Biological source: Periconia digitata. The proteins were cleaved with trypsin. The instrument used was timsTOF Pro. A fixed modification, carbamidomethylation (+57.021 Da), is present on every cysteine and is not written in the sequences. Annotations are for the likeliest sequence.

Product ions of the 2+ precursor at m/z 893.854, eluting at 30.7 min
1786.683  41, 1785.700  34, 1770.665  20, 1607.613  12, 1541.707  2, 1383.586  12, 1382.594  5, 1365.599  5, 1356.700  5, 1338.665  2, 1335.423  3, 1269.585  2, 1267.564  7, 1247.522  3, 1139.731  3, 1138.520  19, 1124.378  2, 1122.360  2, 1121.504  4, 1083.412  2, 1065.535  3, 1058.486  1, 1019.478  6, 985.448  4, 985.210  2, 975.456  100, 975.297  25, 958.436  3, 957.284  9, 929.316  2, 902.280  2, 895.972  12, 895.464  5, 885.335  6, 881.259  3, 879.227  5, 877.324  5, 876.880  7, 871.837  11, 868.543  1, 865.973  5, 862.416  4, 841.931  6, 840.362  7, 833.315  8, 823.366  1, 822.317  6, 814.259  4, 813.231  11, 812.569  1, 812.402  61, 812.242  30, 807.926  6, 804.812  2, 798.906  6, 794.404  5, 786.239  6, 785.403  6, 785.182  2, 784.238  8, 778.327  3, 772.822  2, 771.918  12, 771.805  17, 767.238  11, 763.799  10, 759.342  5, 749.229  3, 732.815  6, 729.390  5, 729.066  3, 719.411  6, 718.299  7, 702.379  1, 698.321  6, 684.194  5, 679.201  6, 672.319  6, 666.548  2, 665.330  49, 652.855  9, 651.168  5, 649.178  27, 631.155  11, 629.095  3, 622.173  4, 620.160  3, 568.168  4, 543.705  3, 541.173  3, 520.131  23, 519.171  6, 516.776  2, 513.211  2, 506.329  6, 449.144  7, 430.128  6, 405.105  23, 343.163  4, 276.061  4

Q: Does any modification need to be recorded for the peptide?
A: No modifications to list.

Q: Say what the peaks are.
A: 276.061 CD internal; 405.105 b3; 520.131 b4; 568.168 CDEY internal; 631.155 b5-18; 649.178 b5; 665.330 y5; 771.805 y11^2+; 784.238 a6; 812.242 b6; 812.402 y6; 885.335 p-17^2+; 957.284 b7-18; 958.436 y7-17; 975.297 b7; 975.456 y7; 1121.504 y8-17; 1122.360 b8; 1138.520 y8; 1267.564 y9; 1382.594 y10; 1786.683 p

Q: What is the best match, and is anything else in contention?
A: DECDEYYFNNYVR, 99%